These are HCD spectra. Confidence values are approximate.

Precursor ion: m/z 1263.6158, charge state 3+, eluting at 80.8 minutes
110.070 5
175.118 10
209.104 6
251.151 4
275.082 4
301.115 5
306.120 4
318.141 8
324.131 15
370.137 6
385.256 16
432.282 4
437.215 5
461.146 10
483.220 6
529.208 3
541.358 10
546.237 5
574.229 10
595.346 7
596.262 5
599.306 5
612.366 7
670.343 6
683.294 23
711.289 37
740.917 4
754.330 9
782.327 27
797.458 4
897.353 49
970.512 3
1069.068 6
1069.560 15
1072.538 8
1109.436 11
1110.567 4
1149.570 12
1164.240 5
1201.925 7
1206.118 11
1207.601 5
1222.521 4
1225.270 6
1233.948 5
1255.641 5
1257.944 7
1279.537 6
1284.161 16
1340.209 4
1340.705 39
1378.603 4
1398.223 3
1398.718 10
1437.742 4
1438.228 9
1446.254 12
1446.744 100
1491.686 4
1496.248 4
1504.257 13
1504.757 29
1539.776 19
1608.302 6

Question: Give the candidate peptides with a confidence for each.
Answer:
* DAGGC[Carbamidomethyl]LHADPDLGVLC[Carbamidomethyl]PTGC[Carbamidomethyl]Q[Deamidated]LQEALLQQERPIR | 0.95

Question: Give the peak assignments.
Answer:
  110.07 imm(H)
  175.12 y1+
  209.10 int. HA
  251.15 int. LH
  275.08 int. GGC[Carbamidomethyl]
  301.12 b4+
  324.13 int. HAD
  385.26 y3+
  437.22 int. LHAD
  461.15 b5+
  541.36 y4+
  546.24 a6+
  574.23 b6+
  595.35 int. PDLGVL
  612.37 y10++
  683.29 a7+
  711.29 b7+
  740.92 y12++
  754.33 a8+
  782.33 b8+
  797.46 y13++
  897.35 b9+
  970.51 y16++
  1069.56 y18++
  1109.44 b11+
  1149.57 y19++
  1206.12 y20++
  1222.52 b12+
  1225.27 y33+++
  1255.64 y21++
  1257.94 p-NH3+++
  1279.54 b13+
  1284.16 y22++
  1340.71 y23++
  1378.60 b14+
  1398.22 y24++
  1398.72 y24++ isotope
  1437.74 y25-H2O++
  1438.23 y25-NH3++
  1446.74 y25++
  1491.69 b15+
  1504.26 y26++
  1504.76 y26++ isotope
  1539.78 y27++
  1608.30 y28++